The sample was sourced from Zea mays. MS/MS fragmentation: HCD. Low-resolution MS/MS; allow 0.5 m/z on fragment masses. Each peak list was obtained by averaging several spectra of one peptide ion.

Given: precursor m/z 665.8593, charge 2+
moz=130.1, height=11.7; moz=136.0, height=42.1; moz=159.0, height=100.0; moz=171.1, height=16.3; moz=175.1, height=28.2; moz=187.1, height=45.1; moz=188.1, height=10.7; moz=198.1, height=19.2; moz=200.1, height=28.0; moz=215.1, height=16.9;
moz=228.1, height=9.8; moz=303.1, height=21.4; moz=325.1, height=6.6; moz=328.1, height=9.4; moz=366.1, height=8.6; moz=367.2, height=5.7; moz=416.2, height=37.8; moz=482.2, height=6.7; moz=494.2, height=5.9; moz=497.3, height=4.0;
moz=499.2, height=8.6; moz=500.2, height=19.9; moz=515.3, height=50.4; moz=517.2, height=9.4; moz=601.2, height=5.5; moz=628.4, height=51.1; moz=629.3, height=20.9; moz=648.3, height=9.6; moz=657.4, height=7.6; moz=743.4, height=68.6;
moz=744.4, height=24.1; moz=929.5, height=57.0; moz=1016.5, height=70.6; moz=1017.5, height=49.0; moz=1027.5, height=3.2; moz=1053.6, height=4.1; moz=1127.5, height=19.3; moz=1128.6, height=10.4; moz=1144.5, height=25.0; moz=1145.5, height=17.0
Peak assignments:
  175.1 y1
  187.1 b2
  303.1 y2
  416.2 y3
  497.3 y4-H2O
  515.3 y4
  628.4 y5
  629.3 y5 isotope
  743.4 y6
  744.4 y6 isotope
  929.5 y7
  1016.5 y8
  1017.5 y8 isotope
  1127.5 y9-NH3
  1128.6 y9-NH3 isotope
  1144.5 y9
  1145.5 y9 isotope
Best hit: SVQSWDIVIQR
How sure: very high, 99%
Could also be: none
Formula: C59H95N17O18 | Theoretical neutral mass: 1329.7041 Da | Intensity explained: 62% | Backbone bonds with an ion: 9 of 10